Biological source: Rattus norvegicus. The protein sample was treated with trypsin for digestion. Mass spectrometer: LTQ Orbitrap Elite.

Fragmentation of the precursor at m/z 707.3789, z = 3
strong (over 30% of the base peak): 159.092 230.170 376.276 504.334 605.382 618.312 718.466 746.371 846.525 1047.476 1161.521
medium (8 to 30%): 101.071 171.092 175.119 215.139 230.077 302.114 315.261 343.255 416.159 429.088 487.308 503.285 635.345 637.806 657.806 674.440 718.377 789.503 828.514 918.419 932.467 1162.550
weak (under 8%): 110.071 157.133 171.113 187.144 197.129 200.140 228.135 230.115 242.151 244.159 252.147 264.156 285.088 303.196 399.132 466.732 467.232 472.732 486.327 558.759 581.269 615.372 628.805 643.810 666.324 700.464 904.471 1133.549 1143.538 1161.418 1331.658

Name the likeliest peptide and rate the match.
(tmt)-IC(cam)DQWDNLGALTQK(tmt)
Certainty: almost certain

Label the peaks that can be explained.
605.38 = y3 | 746.37 = b4 | 376.28 = y1 | 159.09 = Imm-W | 504.33 = y2 | 846.53 = y6 | 230.17 = whole tag | 618.31 = b3 | 1161.52 = b7 | 1047.48 = b6 | 718.47 = y4 | 343.26 = b1 | 487.31 = y2-NH3 | 503.29 = b2 | 718.38 = a4 | 302.11 = int WD | 789.50 = y5 | 230.08 = int DN | 215.14 = int LT | 828.51 = y6-H2O | 315.26 = a1 | 101.07 = Imm-Q | 416.16 = int WDN | 228.14 = int NL | 303.20 = y3^2 | 242.15 = int LGA | 171.11 = int LG | 197.13 = int LT-H2O | 244.16 = y2-NH3^2 | 230.12 = int TQ | 187.14 = int LT-CO | 486.33 = y2-H2O | 200.14 = int NL-CO

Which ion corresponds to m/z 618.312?
The ion at m/z 618.312 is b3, corresponding to the first 3 residues (ICD), charge 1+.